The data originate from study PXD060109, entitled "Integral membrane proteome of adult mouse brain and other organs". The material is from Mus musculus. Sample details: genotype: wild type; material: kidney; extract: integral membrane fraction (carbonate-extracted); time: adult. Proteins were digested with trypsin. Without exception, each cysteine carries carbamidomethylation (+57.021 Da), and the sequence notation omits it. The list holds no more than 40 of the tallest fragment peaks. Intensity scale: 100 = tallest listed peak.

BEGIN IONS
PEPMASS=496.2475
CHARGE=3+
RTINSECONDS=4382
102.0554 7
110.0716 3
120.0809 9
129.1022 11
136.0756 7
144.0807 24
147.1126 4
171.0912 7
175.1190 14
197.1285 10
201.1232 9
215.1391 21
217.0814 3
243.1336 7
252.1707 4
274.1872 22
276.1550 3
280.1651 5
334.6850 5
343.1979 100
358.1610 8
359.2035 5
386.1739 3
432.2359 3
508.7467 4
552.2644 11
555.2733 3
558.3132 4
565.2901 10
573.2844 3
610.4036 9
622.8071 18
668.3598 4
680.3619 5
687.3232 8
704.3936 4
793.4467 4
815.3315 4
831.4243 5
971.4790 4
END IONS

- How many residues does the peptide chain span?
  Length: 12 residues.

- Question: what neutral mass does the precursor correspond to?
  Neutral mass: 1485.721 Da; formula: (m/z − 1.00728) × 3.

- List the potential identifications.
  LEDISEDPRWAR
Estimated confidence: 99%

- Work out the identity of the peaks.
  175.1190 y1, 432.2359 y3, 343.1979 y5²⁺, 508.7467 y8²⁺, 565.2901 y9²⁺, 622.8071 y10²⁺, 243.1336 b2, 358.1610 b3, 687.3232 b6, 668.3598 y5-NH3, 334.6850 y5-NH3²⁺, 215.1391 a2, 201.1232 int IS, 217.0814 int SE, 102.0554 immonium E

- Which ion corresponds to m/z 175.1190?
  For m/z 175.1190, the assignment is y1: the last residue (R), charge 1+.

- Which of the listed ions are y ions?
  y1, y3, y5, y8, y9 and y10.